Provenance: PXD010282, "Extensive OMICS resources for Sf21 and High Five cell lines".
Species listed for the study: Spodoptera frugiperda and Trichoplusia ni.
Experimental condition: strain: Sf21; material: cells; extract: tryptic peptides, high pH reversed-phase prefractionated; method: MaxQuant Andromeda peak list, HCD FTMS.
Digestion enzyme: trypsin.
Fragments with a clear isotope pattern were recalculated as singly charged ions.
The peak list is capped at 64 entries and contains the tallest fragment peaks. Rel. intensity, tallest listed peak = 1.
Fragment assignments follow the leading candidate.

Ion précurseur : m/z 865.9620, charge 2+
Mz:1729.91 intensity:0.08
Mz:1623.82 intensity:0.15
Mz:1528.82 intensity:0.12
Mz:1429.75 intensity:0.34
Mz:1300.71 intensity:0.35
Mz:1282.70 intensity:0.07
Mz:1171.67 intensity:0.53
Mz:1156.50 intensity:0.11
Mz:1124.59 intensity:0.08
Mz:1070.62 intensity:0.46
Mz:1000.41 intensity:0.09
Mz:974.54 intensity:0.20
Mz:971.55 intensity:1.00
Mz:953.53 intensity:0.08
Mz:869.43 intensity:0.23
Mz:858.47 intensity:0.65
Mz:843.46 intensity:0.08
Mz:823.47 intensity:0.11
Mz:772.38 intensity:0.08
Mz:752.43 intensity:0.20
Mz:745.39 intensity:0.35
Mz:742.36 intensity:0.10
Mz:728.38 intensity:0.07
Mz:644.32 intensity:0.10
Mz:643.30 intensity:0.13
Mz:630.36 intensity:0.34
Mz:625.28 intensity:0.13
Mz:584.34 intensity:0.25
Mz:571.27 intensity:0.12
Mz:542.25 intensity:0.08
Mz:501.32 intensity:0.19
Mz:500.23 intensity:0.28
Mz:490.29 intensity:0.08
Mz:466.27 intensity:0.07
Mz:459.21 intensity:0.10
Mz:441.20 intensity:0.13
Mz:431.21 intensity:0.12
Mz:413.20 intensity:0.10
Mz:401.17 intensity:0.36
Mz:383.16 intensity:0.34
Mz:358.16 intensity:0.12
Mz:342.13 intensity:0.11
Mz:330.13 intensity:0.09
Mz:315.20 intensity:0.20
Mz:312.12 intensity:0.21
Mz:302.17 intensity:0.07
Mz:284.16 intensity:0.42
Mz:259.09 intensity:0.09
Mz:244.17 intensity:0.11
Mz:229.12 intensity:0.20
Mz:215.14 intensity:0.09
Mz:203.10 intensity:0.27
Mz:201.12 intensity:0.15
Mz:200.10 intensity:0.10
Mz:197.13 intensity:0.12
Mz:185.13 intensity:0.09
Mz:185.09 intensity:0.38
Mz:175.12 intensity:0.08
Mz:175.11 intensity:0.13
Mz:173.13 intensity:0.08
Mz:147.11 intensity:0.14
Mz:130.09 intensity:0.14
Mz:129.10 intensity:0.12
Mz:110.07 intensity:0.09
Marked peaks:
- y1 +K, 147.11
- y2 +P, 244.17
- y4 +TR, 501.32
- y5 +E, 630.36
- y6 +D, 745.39
- y7 +I, 858.47
- y8 +I, 971.55
- y9 +V, 1070.62
- y10 +T, 1171.67
- y11 +E, 1300.71
- y12 +E, 1429.75
- y13 +V, 1528.82
- b2 +TT, 203.10
- b3 +V, 302.17
- b4 +E, 431.21
- y1-18, 129.10
- y1-17, 130.09
- y11-18, 1282.70
- b2-18, 185.09
- b3-18, 284.16
- b4-18, 413.20
- b5-18, 542.25
- b6-18, 643.30
- b7-18, 742.36
- a2, 175.11
- int TV-28, 173.13
- int TV, 201.12
- int VE, 229.12
- int EE, 259.09
- int VEE, 358.16
- int TVEE, 459.21
Proposed peptide: TTVEETVIIDETRPK (99%)
Error: -0.2 ppm
Intensity explained: 62%
Measured neutral mass: 1729.909 Da